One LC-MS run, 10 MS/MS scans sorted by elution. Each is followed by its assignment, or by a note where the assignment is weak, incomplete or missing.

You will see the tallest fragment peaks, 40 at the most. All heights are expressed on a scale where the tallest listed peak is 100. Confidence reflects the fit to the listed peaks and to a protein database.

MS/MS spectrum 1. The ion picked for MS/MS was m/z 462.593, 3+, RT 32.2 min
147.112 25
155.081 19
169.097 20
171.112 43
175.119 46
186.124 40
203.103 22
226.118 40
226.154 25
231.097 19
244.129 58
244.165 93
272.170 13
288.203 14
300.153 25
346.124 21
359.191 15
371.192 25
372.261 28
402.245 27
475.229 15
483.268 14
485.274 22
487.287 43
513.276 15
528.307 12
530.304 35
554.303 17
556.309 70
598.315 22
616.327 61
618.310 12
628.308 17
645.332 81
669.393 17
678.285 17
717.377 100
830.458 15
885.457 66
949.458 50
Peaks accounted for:
147.112  y1
169.097  b2-NH3
171.112  internal GL
186.124  b2
203.103  internal TE-CO
226.118  b3-NH3
226.154  y2-H2O
231.097  internal TE
244.129  internal DK
244.165  y2
300.153  y5-NH3^2
346.124  internal TED
359.191  y6^2
371.192  internal GLEA
372.261  y3
485.274  b5
487.287  y4
556.309  b6
598.315  y5-H2O
616.327  y5
669.393  b7
717.377  y6
830.458  y7
Peptide: GKGLEALTEDKPK
P(correct): 0.99

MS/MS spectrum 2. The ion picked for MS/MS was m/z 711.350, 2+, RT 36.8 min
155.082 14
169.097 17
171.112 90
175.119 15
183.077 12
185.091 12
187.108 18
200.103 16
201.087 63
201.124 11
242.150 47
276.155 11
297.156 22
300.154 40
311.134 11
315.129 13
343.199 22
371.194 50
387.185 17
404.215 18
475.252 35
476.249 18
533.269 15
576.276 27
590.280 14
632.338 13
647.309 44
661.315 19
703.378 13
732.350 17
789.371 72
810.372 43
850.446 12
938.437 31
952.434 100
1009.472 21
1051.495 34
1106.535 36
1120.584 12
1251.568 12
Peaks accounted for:
171.112  b2
183.077  internal AE-H2O
200.103  internal AQ
201.087  internal AE
242.150  b3
276.155  y2
300.154  internal VAE
315.129  internal DAQ
343.199  a4
371.194  b4
387.185  y3-NH3
404.215  y3
475.252  y4
590.280  y5
661.315  y6
732.350  y7
789.371  y8
952.434  y9
1051.495  y10
1251.568  y12
Peptide: AVAEVYGAADAQEK
P(correct): 0.99

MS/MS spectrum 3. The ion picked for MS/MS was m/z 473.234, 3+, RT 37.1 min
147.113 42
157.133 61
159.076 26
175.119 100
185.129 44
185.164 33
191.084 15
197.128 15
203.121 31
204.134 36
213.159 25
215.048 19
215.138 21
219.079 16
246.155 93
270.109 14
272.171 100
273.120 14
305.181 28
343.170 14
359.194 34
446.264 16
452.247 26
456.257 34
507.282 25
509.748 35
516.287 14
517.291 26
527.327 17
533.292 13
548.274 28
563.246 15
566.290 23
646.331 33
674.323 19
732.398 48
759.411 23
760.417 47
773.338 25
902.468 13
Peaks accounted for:
147.113  y1
204.134  y2
305.181  y3
452.247  y4
902.468  y8
Peptide: AC[Carbamidomethyl]GVQHDVVFTGK
P(correct): 0.90

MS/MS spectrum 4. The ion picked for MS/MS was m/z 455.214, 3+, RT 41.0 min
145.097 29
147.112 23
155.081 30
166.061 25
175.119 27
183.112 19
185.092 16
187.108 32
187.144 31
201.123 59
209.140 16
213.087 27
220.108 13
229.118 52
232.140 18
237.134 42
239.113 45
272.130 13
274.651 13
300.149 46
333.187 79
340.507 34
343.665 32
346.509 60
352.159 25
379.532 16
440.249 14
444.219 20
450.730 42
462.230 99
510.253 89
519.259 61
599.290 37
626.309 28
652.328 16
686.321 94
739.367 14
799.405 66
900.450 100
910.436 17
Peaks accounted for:
145.097  a2
147.112  y1
155.081  b2-H2O
Peptide: ATAPDFDSQHFK
P(correct): 0.60

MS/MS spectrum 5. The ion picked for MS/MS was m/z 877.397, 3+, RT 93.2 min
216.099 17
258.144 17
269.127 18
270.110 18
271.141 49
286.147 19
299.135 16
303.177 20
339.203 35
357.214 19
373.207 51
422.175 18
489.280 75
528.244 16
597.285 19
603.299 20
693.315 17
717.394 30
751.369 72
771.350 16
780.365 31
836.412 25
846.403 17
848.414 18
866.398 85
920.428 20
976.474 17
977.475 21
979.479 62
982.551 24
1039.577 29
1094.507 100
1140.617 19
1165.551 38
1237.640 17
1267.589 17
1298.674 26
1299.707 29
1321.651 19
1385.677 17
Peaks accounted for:
216.099  internal TN
286.147  y2-NH3
303.177  y2
489.280  y4
597.285  b8-H2O
751.369  y6
771.350  b10-H2O
866.398  y7
979.479  y8
1094.507  y9
1165.551  y10
Peptide: IGMGGGAASSMATGTNTADLDFDSVQR
P(correct): 0.90

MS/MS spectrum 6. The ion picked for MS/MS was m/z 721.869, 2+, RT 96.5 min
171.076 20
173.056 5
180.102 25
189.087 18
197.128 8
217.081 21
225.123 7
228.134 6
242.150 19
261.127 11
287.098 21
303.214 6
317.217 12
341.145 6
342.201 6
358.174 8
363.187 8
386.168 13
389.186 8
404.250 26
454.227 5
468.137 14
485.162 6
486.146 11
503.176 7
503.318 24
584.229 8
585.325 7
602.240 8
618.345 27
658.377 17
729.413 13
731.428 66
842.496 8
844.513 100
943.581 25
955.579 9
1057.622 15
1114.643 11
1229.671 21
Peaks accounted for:
197.128  a2
225.123  b2
303.214  y2
Peptide: [Gln->pyro-Glu]-QLDC[Carbamidomethyl]DLAIIDKR
P(correct): 0.60
Likely also present: LM[Oxidation]QVLLAPVVSEK (2+), giving b2 261.127, y3 363.187, b3 389.186, y6 658.377, y7 729.413, y8 842.496, y9 955.579

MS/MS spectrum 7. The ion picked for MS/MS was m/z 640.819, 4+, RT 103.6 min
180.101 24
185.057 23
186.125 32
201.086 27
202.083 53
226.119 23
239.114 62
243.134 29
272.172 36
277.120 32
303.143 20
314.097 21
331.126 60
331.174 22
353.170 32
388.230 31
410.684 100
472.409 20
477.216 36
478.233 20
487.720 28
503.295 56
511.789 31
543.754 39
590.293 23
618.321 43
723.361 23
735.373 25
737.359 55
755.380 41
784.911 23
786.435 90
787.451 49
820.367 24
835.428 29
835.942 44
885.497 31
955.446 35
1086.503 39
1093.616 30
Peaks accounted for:
239.114  b2
353.170  b6^2
410.684  b7^2
477.216  b4
487.720  b9-H2O^2
511.789  y9^2
590.293  b5
784.911  y14^2
786.435  y7
820.367  b7
835.428  y15^2
1093.616  y10
Peptide: THTHLDDATAEQFAHVALENIAR
P(correct): 0.90

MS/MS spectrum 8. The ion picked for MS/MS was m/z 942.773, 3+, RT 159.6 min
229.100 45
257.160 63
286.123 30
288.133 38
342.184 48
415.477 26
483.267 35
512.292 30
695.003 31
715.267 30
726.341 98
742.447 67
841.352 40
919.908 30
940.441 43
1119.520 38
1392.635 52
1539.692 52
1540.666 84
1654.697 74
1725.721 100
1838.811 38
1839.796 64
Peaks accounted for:
229.100  internal PM
286.123  internal GPM
342.184  internal PML
726.341  y5
841.352  y6
919.908  y15^2
940.441  y7
1539.692  y12
1654.697  y13
1725.721  y14
1838.811  y15
Peptide: AGGVSFAGPMLLADFGEEHVDSFMWR
P(correct): 0.90

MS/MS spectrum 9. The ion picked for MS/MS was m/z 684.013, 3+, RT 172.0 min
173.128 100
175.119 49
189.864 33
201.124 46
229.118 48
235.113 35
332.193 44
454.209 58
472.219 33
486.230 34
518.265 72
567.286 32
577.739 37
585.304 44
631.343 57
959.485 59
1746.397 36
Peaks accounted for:
173.128  a2
175.119  y1
201.124  b2
229.118  internal LD
518.265  y4
631.343  y5
959.485  y8
Peptide: SLFDTLDWLEAQLSQQR
P(correct): 0.90

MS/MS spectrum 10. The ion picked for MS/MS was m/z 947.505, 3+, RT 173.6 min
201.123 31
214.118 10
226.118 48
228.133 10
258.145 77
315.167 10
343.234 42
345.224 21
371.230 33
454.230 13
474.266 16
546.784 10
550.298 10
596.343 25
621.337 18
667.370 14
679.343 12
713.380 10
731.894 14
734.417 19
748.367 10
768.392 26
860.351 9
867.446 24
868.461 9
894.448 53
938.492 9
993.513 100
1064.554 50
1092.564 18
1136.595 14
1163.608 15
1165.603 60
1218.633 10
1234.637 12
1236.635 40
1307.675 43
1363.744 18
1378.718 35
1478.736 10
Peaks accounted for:
201.123  b2
214.118  internal NV
226.118  internal PQ
228.133  internal LN
258.145  b3
315.167  internal SLN
343.234  a4
345.224  y3
371.230  b4
454.230  internal PGGLE
474.266  y4
550.298  internal PQPGGL
596.343  b6
621.337  y5
734.417  y6
894.448  y7
993.513  y8
1064.554  y9
1136.595  b12
1165.603  y10
1218.633  y11-H2O
1236.635  y11
1307.675  y12
1378.718  y13
Peptide: TVGIPQPGGLESLNVAAATAVC[Carbamidomethyl]LFEAVR
P(correct): 0.99

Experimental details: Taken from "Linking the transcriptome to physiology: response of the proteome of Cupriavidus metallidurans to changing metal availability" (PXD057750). The biological source of the sample is Cupriavidus metallidurans CH34. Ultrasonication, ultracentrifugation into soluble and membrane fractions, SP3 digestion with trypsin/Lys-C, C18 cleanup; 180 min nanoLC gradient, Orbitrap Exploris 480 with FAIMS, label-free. Digestion of the proteins employed trypsin. Acquired on Orbitrap Exploris 480 with HCD.